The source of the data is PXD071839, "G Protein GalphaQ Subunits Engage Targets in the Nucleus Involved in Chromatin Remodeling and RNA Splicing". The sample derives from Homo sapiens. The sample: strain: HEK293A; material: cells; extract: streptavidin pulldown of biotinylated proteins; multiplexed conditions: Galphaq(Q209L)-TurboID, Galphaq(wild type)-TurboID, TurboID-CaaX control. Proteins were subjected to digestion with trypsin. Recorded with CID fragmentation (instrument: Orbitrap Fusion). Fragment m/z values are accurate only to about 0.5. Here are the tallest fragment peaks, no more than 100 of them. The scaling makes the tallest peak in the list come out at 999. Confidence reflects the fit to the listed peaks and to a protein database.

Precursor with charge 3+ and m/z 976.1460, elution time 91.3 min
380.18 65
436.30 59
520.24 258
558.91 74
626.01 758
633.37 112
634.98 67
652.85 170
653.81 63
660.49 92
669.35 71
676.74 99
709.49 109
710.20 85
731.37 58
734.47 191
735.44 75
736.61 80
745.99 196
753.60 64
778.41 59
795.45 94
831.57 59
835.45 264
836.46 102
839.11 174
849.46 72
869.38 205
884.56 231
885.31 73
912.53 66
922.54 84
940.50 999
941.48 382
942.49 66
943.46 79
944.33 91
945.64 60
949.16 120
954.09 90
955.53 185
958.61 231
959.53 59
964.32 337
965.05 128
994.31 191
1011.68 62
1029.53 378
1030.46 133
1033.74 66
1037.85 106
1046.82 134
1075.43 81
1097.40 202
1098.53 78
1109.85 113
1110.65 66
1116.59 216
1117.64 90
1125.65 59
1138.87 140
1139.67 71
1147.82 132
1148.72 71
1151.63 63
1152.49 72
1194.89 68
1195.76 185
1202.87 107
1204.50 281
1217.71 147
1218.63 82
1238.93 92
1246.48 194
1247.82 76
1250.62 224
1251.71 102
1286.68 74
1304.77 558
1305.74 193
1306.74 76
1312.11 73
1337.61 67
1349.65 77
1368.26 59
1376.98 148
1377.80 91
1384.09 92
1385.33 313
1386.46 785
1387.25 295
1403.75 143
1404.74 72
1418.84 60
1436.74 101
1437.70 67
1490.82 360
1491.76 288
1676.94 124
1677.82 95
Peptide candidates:
* [+304.2071]-MSGEC[+57.0215]APNVSVSVSTSH[+57.0215]TTISGGGSR (prob. 0.75)
Measured neutral mass: 2925.416 Da
Fragment ions:
520.24 y6
633.37 y7
734.47 y8
835.45 y9
1029.53 y10
1116.59 y11
558.91 y11(2+)
1217.71 y12
652.85 y13(2+)
1403.75 y14
1490.82 y15
745.99 y15(2+)
795.45 y16(2+)
1676.94 y17
839.11 y17(2+)
945.64 y19(2+)
994.31 y20(2+)
1109.85 y22(2+)
1202.87 y24(2+)
1246.48 y25(2+)
436.30 b1
709.49 b4
869.38 b5
940.50 b6
1151.63 b8
1250.62 b9
626.01 b9(2+)
1337.61 b10
1436.74 b11
1046.82 b17(2+)
1097.40 b18(2+)
1147.82 b19(2+)
1204.50 b20(2+)
1247.82 b21(2+)
1376.98 b25(2+)
1286.68 y13-18
922.54 b6-18
1304.77 b23(2+) or y13
735.44 y8 iso1
836.46 y9 iso1
941.48 b6 iso1
1030.46 y10 iso1
1117.64 y11 iso1
1218.63 y12 iso1
1251.71 b9 iso1
1404.74 y14 iso1
1437.70 b11 iso1
1491.76 y15 iso1
1677.82 y17 iso1